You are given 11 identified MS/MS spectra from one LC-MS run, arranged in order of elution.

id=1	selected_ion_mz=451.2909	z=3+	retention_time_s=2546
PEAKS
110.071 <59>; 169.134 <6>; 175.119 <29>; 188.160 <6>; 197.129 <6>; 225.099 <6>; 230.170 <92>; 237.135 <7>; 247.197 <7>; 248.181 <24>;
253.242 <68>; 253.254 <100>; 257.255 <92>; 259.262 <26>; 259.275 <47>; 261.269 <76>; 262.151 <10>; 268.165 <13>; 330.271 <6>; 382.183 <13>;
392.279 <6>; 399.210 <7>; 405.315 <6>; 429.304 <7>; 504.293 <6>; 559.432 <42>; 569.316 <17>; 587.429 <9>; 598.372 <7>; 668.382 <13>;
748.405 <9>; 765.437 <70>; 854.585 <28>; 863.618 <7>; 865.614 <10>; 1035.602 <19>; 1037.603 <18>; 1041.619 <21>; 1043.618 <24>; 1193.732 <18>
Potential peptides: {"[+229.1629]-K[+229.1629]PVAVHSR": "99%"}
Theoretical neutral mass: 1350.8501 Da
Error: +0.5 ppm
Residues whose order the peaks leave open: none
Peak identities:
immonium H: 110.071
y1: 175.119
intact tag: 230.170
y2: 262.151
internal PVA: 268.165
y3-NH3: 382.183
b3²⁺: 392.279
y3: 399.210
internal PVAVH: 504.293
a1: 559.432
y5: 569.316
b1: 587.429
y6: 668.382
y7-NH3: 748.405
y7: 765.437
b4: 854.585

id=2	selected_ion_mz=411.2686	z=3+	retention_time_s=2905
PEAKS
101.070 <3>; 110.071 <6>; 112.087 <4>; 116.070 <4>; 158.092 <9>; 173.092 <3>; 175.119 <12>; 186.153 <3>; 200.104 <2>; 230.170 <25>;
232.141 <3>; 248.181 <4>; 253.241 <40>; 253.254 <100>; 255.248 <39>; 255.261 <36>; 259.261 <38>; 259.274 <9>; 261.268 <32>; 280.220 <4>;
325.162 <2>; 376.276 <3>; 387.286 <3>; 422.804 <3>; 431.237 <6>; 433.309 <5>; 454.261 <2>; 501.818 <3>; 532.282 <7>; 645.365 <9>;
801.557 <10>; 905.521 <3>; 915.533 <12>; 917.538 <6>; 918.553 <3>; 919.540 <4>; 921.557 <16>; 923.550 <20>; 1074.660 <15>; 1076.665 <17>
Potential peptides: {"[+229.1629]-K[+229.1629]LTAQGR": "90%"}
Theoretical neutral mass: 1230.7814 Da
Error: +2.1 ppm
Residues whose order the peaks leave open: A4-Q5
Peak identities:
immonium Q: 101.070
immonium R-NH3: 112.087
y1-NH3: 158.092
y1: 175.119
intact tag: 230.170
y2: 232.141
y4: 431.237
y5: 532.282
y6: 645.365
b3: 801.557

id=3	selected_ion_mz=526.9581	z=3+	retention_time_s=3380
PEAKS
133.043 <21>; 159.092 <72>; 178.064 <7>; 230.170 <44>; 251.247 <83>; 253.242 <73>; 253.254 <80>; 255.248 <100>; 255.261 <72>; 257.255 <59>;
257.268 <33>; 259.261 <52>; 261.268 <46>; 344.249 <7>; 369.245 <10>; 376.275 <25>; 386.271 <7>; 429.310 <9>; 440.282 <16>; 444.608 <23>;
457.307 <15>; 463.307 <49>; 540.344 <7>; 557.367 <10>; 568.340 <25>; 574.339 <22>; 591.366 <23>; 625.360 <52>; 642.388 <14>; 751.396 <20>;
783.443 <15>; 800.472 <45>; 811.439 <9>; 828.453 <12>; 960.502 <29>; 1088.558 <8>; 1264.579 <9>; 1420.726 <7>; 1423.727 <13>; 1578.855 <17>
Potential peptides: {"[+229.1629]-RAQGWC[+57.0215]QSK[+229.1629]": "99%"}
Theoretical neutral mass: 1577.8502 Da
Error: +1.4 ppm
Residues whose order the peaks leave open: Q3-G4
Peak identities:
immonium C(cam): 133.043
immonium W: 159.092
intact tag: 230.170
y1: 376.275
b1: 386.271
a2: 429.310
b2-NH3: 440.282
b2: 457.307
y2: 463.307
a3: 557.367
b3-NH3: 568.340
y3-NH3: 574.339
y3: 591.366
b4-NH3: 625.360
b4: 642.388
y4: 751.396
b5-NH3: 811.439
precursor: 1578.855

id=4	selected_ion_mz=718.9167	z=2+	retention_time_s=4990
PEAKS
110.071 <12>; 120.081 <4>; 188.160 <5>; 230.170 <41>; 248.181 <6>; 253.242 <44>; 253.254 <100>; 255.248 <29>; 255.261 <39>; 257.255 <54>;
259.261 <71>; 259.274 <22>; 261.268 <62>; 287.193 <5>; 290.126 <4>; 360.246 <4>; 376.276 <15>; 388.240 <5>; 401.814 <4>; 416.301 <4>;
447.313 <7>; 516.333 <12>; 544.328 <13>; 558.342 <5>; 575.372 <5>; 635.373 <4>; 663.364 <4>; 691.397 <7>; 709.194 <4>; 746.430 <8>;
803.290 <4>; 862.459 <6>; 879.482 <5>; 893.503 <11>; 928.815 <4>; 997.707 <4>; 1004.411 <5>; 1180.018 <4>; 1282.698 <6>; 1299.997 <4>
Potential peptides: {"[+229.1629]-GTGVFGNQAK[+229.1629]": "90%"}
Theoretical neutral mass: 1435.8189 Da
Error: -0.0 ppm
Residues whose order the peaks leave open: G3-V4, G6-N7
Peak identities:
immonium F: 120.081
intact tag: 230.170
b1: 287.193
a2: 360.246
y1: 376.276
b2: 388.240
y2: 447.313
a4: 516.333
b4: 544.328
y3-NH3: 558.342
y3: 575.372
b5: 691.397
y5: 746.430
b7: 862.459
y6: 893.503

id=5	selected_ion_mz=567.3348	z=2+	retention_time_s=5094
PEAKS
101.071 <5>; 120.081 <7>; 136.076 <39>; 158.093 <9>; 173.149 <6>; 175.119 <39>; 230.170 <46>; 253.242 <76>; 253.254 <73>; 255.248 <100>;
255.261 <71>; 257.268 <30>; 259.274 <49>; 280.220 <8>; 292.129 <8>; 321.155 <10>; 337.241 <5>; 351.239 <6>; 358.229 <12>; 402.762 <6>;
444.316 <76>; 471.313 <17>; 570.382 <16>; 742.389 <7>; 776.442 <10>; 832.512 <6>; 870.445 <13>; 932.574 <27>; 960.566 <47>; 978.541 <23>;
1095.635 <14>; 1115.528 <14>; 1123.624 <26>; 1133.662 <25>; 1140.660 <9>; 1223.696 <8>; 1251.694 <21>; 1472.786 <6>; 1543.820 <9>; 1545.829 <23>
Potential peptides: {"[+229.1629]-QLVFNQR": "90%"}
Theoretical neutral mass: 1132.6556 Da
Error: -0.5 ppm
Residues whose order the peaks leave open: F4-Q6
Peak identities:
immonium Q: 101.071
immonium F: 120.081
y1-NH3: 158.093
y1: 175.119
intact tag: 230.170
b1: 358.229
b2: 471.313
b3: 570.382
y6: 776.442
precursor: 1133.662
Apparently also in the isolation window: [+229.1629]-K[+229.1629]NMGAYQIYR/3 at m/z 567.99, with y5 742.389, b3 832.512, y7 870.445, b5 960.566, y9 1115.528, b7 1251.694

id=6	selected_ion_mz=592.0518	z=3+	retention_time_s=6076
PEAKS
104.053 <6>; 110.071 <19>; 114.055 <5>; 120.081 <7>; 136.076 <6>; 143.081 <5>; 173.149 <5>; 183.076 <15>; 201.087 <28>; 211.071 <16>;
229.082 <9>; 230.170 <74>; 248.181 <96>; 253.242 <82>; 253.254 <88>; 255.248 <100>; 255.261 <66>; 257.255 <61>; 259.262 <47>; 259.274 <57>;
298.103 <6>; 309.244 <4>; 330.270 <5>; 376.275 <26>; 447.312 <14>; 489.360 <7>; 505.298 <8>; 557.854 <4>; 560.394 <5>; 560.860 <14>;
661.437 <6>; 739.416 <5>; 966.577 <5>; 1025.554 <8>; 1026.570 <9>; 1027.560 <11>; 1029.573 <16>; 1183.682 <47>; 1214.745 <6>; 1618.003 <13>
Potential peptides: {"[+229.1629]-AK[+229.1629]QIVDTIAK[+229.1629]": "90%"}
Theoretical neutral mass: 1773.1333 Da
Error: +0.2 ppm
Residues whose order the peaks leave open: A1-D6
Peak identities:
intact tag: 230.170
y1: 376.275
y2: 447.312
y3: 560.394
y4: 661.437
b7: 1214.745

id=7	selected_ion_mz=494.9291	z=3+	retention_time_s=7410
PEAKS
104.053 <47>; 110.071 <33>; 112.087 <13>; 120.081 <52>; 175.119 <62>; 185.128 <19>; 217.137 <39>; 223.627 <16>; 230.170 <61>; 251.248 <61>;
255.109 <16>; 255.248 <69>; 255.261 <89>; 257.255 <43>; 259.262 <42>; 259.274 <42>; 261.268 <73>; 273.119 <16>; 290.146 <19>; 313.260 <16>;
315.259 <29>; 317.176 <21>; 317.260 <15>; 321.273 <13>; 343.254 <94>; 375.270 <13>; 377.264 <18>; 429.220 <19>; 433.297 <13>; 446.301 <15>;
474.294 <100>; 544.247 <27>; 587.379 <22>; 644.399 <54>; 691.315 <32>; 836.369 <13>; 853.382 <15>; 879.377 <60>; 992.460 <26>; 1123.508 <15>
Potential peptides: {"[+229.1629]-LMIGMFDRDR": "99%"}
Theoretical neutral mass: 1481.7686 Da
Error: -2.1 ppm
Residues whose order the peaks leave open: M5-D7
Peak identities:
immonium M: 104.053
immonium R-NH3: 112.087
immonium F: 120.081
y1: 175.119
y3²⁺: 223.627
intact tag: 230.170
y2-NH3: 273.119
y2: 290.146
a1: 315.259
b1: 343.254
y3-NH3: 429.220
a2: 446.301
b2: 474.294
y4-NH3: 544.247
b3: 587.379
b4: 644.399
y5-NH3: 691.315
y7-NH3: 879.377
y8-NH3: 992.460
y9-NH3: 1123.508

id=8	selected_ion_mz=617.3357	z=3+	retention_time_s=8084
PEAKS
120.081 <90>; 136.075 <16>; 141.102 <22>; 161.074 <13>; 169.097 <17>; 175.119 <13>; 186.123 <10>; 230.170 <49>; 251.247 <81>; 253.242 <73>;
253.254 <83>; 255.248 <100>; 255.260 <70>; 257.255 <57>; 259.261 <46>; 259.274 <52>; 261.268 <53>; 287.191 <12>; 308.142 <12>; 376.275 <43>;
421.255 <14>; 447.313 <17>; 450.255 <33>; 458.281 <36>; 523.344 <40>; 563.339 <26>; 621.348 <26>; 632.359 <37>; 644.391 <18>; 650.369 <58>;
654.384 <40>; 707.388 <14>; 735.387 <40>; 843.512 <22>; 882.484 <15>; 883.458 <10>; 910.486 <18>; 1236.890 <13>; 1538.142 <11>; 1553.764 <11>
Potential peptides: {"[+229.1629]-GYISPYFMNTAK[+229.1629]": "99%"}
Theoretical neutral mass: 1848.9850 Da
Error: +0.2 ppm
Residues whose order the peaks leave open: P5-Y6, F7-T10
Peak identities:
immonium F: 120.081
immonium Y: 136.075
intact tag: 230.170
b1: 287.191
y1: 376.275
y2: 447.313
b2: 450.255
b3: 563.339
b4-H2O: 632.359
y4-H2O: 644.391
b4: 650.369
b6: 910.486

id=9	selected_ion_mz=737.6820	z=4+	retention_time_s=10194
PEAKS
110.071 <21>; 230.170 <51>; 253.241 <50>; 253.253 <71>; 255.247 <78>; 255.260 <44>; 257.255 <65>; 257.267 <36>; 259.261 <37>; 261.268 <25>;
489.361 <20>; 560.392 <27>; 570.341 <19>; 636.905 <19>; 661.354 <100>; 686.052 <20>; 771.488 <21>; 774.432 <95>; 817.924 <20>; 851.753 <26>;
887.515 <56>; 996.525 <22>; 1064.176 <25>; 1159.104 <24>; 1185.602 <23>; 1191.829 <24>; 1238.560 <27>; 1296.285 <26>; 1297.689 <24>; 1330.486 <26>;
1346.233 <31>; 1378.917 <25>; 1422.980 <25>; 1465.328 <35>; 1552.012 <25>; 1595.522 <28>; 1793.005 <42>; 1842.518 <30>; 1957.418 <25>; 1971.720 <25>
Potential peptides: {"[+229.1629]-GLTC[+57.0215]LLVVGIEDPVRPEVPNAIK[+229.1629]": "90%"}
Theoretical neutral mass: 2946.6982 Da
Error: +0.2 ppm
Residues whose order the peaks leave open: G1-C4, V7-V18, P19-N20, I22-K23
Peak identities:
intact tag: 230.170
y2: 489.361
y3: 560.392
b4: 661.354
y5: 771.488
b5: 774.432
b6: 887.515

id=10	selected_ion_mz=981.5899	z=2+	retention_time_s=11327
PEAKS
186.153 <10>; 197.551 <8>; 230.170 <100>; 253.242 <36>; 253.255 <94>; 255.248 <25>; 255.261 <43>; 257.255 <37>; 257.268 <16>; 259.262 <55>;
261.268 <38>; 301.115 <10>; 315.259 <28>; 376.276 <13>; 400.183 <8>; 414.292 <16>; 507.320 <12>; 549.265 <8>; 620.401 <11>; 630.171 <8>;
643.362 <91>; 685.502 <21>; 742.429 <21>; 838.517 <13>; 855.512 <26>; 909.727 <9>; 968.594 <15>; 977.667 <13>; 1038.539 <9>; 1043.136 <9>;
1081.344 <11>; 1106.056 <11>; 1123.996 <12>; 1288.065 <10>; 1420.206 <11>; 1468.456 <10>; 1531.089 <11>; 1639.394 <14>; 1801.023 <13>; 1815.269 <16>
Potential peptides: {"[+229.1629]-IANDVIIVTSSLMK[+229.1629]": "99%"}
Theoretical neutral mass: 1961.1637 Da
Error: +0.8 ppm
Residues whose order the peaks leave open: I1-A2, N3-D4, V8-S11
Peak identities:
intact tag: 230.170
internal AND: 301.115
a1: 315.259
y1: 376.276
internal ANDV: 400.183
b2: 414.292
y2: 507.320
y3: 620.401
b4: 643.362
b5: 742.429
b6: 855.512
b7: 968.594

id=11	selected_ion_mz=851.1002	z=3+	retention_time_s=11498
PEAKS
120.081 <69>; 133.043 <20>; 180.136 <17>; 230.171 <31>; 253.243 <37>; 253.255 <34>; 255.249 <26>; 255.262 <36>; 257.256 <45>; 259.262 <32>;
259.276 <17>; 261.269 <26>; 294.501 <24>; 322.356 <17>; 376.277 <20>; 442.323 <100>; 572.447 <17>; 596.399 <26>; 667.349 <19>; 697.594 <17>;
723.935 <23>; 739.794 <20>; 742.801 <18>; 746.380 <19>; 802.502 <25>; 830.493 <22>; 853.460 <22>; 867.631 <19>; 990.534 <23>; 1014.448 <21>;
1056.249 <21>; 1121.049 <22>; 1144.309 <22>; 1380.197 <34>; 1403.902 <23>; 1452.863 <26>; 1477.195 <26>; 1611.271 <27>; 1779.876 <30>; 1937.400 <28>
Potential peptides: {"[+229.1629]-VIPGFSC[+57.0215]VVGFDTFEC[+57.0215]MK[+229.1629]": "90%"}
Theoretical neutral mass: 2550.2727 Da
Error: +2.4 ppm
Residues whose order the peaks leave open: V1-I2, P3-G4, F5-S6, V8-E15, C16-M17
Peak identities:
immonium F: 120.081
immonium C(cam): 133.043
intact tag: 230.171
y1: 376.277
b2: 442.323
b4: 596.399
y3: 667.349
a6: 802.502
b6: 830.493
b7: 990.534

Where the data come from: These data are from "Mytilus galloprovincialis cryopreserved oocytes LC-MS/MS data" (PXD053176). Sample source (organism): Mytilus galloprovincialis. Recorded for this sample: material: oocytes; multiplexed conditions: seawater control, DMSO 1.5 M, ethylene glycol 1.5 M, each cryoprotectant with flash freezing or monitored slow freezing; fraction: 7. The proteins were cleaved with trypsin. Note that the instrument was LTQ Orbitrap Elite.